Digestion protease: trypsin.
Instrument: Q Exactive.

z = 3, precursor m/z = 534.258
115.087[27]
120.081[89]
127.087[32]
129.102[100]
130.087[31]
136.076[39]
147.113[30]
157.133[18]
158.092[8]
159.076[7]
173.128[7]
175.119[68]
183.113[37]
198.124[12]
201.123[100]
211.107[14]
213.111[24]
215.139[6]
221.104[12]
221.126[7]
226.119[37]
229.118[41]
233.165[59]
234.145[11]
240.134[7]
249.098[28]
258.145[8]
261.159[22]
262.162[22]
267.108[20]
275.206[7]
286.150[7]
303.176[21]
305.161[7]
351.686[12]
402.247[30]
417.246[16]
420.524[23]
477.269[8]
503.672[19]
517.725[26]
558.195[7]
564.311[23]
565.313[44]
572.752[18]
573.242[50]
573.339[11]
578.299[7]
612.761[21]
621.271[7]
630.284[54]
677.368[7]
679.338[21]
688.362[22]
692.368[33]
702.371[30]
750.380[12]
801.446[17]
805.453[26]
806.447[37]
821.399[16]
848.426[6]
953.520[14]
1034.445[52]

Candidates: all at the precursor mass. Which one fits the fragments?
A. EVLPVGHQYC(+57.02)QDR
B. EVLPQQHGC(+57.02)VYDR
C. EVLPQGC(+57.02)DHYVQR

(C)

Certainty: high, 99%
Peak labels: 175.12 [y1 +R], 303.18 [y2 +Q], 402.25 [y3 +V], 565.31 [y4 +Y], 702.37 [y5 +H], 351.69 [y5++], 1034.45 [y8 +GC(+57.02)D], 517.73 [y8++], 630.28 [y10++ +PQ], 420.52 [y10+++], 229.12 [b2 +EV], 158.09 [y1-NH3], 286.15 [y2-NH3], 572.75 [y9-H2O++], 573.24 [y9-NH3++], 621.27 [y10-H2O++], 211.11 [b2-H2O], 201.12 [a2], 558.20 [internal-PQGC(+57.02)D], 136.08 [Y immonium]